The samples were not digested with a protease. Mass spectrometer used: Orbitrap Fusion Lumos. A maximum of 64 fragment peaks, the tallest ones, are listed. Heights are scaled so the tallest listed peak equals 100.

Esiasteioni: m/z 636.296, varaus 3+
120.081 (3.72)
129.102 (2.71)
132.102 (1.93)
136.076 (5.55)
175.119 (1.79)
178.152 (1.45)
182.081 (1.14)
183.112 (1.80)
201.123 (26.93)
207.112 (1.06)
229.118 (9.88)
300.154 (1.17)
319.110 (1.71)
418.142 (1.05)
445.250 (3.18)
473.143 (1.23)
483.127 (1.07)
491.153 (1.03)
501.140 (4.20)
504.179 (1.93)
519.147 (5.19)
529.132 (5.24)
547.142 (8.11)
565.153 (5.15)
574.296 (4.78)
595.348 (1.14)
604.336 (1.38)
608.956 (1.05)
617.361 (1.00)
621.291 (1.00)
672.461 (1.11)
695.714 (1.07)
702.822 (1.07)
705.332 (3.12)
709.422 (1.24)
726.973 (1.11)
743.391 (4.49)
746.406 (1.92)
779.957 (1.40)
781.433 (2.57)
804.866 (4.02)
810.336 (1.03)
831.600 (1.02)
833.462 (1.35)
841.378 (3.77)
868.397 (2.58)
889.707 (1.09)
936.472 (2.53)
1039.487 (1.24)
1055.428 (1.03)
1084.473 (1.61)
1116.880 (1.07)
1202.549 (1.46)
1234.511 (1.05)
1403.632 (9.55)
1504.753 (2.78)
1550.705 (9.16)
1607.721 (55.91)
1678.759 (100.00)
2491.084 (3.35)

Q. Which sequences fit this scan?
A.
1. DLAGFYRSEYMEGNVR [very high]

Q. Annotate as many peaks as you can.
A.
- Imm-F, 120.081
- Imm-Y, 136.076
- y1+, 175.119
- a2+, 201.123
- b2+, 229.118
- b3+, 300.154
- y4+, 445.250
- y5+, 574.296
- y6+, 705.332
- y7+, 868.397
- b9+, 1039.487
- y9+, 1084.473
- b10+, 1202.549
- y11+, 1403.632
- y12+, 1550.705
- y13+, 1607.721
- y14+, 1678.759